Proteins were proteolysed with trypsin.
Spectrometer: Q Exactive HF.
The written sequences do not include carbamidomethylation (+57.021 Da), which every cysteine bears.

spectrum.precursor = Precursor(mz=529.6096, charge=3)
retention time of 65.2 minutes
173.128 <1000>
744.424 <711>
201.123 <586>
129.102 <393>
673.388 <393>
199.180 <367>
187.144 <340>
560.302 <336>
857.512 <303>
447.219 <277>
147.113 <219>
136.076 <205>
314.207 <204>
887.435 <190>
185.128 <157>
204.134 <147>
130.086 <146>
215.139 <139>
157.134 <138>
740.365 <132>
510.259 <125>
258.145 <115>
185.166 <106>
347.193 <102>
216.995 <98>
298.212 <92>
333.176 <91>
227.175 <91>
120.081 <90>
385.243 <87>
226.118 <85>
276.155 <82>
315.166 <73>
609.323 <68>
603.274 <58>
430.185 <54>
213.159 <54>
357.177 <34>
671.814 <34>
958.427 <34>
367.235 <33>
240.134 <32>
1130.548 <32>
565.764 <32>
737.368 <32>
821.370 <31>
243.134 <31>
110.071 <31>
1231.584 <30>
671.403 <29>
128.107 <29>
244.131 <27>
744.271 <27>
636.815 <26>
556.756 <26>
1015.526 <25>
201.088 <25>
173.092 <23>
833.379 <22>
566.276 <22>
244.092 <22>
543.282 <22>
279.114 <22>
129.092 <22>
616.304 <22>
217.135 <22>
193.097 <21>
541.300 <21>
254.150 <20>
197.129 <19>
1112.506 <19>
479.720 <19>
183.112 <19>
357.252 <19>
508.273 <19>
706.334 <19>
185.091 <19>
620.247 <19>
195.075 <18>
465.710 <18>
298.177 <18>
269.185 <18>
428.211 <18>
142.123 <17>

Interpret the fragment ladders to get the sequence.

Precursor neutral mass is 1585.807 Da (m/z 529.6096, charge state 3+).

In the y series, reading runs from the C-terminus and begins at water plus a proton (19.018):
y1 147.113: +128.095 = K
y2 276.155: +129.042 = E
y3 347.193: +71.038 = A
y4 510.259: +163.066 = Y
y5 609.323: +99.064 = V
y6 740.365: +131.042 = M
y7 887.435: +147.070 = F
y8 1015.526: +128.091 = K
y9 1130.548: +115.022 = D
Step from the final y ion to the whole peptide (MH+): 456.27 = a gap that this step does not resolve

What the steps support is <456.27>DKFMVYAEK; they leave the rest open.

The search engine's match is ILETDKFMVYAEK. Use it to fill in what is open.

Gap 456.27 -> ILET (456.258)
Calculated mass 1585.806 Da; observed 1585.807 Da.

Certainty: 0.99
Ion assignments:
y1	147.113
y2	276.155
y3	347.193
y4	510.259
y5	609.323
y6	740.365
y7	887.435
y8	1015.526
y8²⁺	508.273
y9	1130.548
y10²⁺	616.304
y12²⁺	737.368
b2	227.175
y1-H2O	129.102
y1-NH3	130.086
y2-H2O	258.145
y11-H2O²⁺	671.814
a2	199.180
immonium F	120.081
immonium Y	136.076